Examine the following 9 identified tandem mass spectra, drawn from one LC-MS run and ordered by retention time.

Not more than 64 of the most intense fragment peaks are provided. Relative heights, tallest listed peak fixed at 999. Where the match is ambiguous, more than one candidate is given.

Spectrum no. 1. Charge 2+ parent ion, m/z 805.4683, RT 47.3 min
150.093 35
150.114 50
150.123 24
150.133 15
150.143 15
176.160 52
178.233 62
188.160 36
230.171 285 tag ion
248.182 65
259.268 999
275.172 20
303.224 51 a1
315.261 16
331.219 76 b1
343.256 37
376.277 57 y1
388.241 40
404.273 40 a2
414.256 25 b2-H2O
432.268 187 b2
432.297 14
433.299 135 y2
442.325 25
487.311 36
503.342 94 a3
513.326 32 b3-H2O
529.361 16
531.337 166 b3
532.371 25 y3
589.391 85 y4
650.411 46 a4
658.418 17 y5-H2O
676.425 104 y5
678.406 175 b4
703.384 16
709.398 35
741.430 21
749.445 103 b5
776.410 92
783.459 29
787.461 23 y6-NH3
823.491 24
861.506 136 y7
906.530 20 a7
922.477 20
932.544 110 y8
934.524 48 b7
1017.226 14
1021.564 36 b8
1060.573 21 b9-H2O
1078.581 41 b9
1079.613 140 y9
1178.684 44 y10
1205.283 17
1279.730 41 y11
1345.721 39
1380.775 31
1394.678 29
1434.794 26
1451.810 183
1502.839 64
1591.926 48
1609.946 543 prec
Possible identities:
- [TMT6plex]-TTVFAGQSGVGK[TMT6plex] - confident, 99%

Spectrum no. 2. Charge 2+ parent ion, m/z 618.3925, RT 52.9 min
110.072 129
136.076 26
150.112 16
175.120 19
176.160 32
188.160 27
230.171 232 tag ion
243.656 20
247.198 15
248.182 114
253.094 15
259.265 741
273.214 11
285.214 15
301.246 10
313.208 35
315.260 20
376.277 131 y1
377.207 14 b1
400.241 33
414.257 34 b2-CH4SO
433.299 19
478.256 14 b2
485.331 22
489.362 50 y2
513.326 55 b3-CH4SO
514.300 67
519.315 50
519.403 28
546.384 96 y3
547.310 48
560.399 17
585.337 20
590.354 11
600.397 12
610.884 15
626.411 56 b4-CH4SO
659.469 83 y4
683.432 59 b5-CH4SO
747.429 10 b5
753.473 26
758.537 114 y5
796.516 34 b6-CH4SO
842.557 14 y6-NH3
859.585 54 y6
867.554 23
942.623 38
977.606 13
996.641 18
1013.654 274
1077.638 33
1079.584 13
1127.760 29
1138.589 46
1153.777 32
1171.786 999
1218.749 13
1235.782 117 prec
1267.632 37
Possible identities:
- [TMT6plex]-M[Oxidation]TVLGIK[TMT6plex] - probable, 90%

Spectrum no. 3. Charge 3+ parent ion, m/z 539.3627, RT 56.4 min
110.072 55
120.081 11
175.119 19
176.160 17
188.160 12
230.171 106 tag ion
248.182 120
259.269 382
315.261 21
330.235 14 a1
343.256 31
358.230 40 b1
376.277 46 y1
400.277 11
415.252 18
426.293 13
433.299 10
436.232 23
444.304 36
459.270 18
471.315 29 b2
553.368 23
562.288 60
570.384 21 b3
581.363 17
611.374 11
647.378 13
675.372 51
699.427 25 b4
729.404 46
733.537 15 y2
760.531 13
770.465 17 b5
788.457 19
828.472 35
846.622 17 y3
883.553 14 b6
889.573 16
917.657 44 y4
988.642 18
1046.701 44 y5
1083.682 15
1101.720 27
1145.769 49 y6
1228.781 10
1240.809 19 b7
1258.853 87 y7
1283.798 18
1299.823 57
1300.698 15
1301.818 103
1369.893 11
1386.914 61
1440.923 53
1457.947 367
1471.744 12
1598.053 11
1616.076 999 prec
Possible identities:
- [TMT6plex]-QLVEALK[TMT6plex]K[TMT6plex] - probable, 90%

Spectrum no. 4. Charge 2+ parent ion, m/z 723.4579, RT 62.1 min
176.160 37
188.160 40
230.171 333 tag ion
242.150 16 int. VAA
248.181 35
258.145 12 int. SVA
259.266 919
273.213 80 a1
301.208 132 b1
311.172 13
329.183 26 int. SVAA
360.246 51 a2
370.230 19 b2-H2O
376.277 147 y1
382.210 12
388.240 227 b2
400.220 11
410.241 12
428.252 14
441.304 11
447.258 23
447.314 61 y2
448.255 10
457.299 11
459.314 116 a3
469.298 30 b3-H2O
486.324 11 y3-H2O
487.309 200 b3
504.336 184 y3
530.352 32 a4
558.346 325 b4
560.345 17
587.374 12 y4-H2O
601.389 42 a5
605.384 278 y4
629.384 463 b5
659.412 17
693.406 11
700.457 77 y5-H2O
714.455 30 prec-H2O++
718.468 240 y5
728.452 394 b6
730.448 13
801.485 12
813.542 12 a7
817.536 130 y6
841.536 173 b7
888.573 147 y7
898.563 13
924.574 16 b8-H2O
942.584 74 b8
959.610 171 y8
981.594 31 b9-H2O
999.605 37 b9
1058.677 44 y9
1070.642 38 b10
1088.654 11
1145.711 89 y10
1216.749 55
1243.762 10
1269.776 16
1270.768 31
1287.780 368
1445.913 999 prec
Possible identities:
- [TMT6plex]-ASVAAVITGAK[TMT6plex] - confident, 99%

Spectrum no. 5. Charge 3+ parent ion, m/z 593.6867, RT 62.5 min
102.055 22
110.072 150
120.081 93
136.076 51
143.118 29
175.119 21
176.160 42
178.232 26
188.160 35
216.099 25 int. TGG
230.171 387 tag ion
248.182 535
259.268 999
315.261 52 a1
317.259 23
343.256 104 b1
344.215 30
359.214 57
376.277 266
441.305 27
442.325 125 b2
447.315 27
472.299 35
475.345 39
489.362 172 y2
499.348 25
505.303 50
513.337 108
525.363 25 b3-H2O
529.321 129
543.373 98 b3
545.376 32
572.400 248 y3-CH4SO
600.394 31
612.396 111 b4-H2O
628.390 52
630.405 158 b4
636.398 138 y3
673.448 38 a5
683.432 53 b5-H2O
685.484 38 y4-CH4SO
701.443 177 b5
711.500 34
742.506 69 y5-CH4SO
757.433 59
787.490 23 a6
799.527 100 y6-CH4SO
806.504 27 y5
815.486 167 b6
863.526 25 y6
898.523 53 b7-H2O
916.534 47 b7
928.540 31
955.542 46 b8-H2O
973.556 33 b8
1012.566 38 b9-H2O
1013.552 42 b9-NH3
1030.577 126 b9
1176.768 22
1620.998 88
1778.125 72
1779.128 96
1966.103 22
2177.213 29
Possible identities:
- [TMT6plex]-LVTSANTGGIM[Oxidation]K[TMT6plex]I - confident, 99%

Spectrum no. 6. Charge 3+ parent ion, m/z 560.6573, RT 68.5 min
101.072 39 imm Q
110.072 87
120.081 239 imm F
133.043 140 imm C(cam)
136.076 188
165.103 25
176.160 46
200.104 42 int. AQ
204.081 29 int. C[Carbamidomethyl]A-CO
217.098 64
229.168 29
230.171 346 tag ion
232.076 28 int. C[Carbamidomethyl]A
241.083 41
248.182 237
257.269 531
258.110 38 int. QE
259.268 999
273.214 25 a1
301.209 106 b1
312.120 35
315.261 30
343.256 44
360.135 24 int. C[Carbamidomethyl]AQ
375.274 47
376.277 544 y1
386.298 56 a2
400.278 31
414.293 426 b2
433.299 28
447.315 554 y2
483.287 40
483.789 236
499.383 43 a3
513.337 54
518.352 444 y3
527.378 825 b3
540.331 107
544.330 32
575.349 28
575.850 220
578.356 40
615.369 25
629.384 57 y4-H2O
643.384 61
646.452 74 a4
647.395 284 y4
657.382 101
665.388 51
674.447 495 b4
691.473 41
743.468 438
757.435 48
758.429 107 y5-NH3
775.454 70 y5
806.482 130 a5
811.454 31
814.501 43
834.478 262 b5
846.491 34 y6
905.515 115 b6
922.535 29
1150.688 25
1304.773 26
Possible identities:
- [TMT6plex]-ALLFC[Carbamidomethyl]AQEAAK[TMT6plex] - confident, 99%

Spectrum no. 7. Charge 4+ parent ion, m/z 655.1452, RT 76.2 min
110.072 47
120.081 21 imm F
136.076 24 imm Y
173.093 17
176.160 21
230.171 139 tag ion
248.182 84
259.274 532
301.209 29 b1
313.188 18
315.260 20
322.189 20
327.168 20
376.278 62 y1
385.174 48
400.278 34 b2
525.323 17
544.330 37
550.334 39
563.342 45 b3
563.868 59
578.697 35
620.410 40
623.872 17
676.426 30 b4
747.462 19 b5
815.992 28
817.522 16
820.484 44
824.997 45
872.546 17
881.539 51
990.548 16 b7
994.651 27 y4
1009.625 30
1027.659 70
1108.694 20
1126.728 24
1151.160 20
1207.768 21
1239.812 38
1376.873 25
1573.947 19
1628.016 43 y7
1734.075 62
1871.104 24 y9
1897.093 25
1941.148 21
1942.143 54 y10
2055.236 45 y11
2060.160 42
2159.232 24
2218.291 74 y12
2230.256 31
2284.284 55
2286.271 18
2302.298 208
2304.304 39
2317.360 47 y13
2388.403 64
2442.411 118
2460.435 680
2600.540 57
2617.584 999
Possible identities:
- [TMT6plex]-AVYLANEFK[TMT6plex]ENFK[TMT6plex]K[TMT6plex] - probable, 90%

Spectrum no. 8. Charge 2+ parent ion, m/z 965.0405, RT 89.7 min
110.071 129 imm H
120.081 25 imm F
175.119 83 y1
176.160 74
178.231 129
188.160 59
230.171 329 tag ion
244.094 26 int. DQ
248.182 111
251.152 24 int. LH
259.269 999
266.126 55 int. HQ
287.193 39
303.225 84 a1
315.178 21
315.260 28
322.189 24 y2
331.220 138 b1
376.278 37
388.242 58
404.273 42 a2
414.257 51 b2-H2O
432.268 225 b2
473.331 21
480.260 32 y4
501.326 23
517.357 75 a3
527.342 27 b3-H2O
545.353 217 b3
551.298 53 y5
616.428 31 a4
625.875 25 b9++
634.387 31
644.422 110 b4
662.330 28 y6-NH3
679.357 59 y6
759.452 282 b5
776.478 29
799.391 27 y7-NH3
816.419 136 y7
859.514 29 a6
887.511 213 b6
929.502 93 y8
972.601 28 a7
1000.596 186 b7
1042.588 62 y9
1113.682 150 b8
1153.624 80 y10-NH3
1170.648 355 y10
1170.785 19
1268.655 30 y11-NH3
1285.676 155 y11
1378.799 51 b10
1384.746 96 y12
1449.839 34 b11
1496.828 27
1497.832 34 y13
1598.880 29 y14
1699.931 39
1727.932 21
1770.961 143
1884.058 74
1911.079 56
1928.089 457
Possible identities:
- [TMT6plex]-TTLVDQLLHQAGTFR - confident, 99%

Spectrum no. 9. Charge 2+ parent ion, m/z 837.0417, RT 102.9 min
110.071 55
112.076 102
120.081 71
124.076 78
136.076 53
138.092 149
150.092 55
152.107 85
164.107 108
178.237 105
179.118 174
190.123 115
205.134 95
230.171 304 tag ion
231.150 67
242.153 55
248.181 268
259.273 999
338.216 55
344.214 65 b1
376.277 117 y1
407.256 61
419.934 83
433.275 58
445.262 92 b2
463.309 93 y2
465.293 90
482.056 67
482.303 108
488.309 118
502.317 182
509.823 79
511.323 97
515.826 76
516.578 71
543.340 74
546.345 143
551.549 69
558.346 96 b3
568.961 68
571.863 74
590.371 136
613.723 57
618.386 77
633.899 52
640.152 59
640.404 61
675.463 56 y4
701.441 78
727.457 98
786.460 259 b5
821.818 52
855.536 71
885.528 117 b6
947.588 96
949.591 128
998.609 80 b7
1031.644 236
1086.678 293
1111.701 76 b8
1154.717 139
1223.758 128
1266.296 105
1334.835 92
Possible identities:
- [TMT6plex]-NTILDVLLVSK[TMT6plex] - probable, 90%

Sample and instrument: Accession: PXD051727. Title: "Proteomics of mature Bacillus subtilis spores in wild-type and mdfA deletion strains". Sample from Bacillus subtilis PY79. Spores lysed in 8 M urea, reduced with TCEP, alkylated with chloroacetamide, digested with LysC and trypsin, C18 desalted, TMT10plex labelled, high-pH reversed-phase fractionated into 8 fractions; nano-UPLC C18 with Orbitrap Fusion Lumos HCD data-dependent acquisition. The sample: strain: PY79; material: mature spores; extract: high pH reversed-phase peptide fraction; fraction: 7. Enzyme used for proteolysis: trypsin.